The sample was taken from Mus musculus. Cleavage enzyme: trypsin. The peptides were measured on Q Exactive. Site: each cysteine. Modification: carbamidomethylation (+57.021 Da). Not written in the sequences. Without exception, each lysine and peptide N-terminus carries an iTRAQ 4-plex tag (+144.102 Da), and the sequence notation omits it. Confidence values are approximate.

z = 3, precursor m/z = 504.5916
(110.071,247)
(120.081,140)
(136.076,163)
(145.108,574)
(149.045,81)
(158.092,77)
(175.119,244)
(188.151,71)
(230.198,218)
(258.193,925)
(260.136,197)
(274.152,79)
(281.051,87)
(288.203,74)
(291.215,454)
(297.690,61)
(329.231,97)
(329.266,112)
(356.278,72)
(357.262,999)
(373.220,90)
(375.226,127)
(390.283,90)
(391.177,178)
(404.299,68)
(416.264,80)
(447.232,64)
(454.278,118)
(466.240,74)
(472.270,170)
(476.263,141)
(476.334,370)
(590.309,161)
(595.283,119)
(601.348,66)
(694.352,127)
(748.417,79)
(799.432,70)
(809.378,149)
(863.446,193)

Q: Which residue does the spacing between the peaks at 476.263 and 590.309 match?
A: Gap: 114.046 | Match: asparagine (N) | Residue mass: 114.043

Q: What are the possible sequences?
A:
1. AIM[Oxidation]NLDVEQYR 0.95

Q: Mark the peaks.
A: 175.119: y1, 466.240: y3, 595.283: y4, 694.352: y5, 809.378: y6, 329.231: b2, 476.263: b3, 590.309: b4, 158.092: y1-NH3, 188.151: a1, 136.076: imm. Y, 145.108: tag ion

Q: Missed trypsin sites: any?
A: Missed sites: 0.